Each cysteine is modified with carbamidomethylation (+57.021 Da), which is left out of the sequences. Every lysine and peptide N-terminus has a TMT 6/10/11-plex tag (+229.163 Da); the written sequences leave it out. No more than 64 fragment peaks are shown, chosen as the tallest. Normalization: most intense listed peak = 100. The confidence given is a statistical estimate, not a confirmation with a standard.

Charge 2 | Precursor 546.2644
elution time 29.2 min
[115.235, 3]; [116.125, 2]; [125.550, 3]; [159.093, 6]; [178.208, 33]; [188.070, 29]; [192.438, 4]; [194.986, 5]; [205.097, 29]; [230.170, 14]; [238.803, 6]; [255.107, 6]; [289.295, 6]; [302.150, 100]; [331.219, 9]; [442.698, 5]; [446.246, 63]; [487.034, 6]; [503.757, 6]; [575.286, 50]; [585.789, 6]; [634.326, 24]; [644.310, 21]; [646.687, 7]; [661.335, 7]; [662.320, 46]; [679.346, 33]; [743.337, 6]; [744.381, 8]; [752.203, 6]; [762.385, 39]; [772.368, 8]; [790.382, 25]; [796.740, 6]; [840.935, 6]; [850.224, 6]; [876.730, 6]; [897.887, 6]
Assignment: TDESQPW
Certainty: confident
Close rivals: n/a
Formula: C45[13C]4H71N10[15N]O17; Precursor error: +0.8 ppm; Share of listed intensity explained: 67%; Cleavages seen: 6 of 6; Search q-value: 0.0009; Source protein: Aspartate aminotransferase, cytoplasmic (Got1, P05201); Species: Mus musculus; Peptide ends: one end was not made by the enzyme; Residues the ladder does not order: none
Fragment annotation:
205.097	y1
302.150	y2
331.219	b1
446.246	b2
575.286	b3
662.320	b4
790.382	b5
644.310	b4-H2O
772.368	b5-H2O
634.326	a4
762.385	a5
159.093	imm(W)
230.170	cleaved tag

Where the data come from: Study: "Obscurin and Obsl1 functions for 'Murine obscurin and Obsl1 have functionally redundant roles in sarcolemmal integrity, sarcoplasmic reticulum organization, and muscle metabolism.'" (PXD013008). The sample analysed here came from Mus musculus. Enzyme used for proteolysis: trypsin. Measured on LTQ Orbitrap Elite (HCD).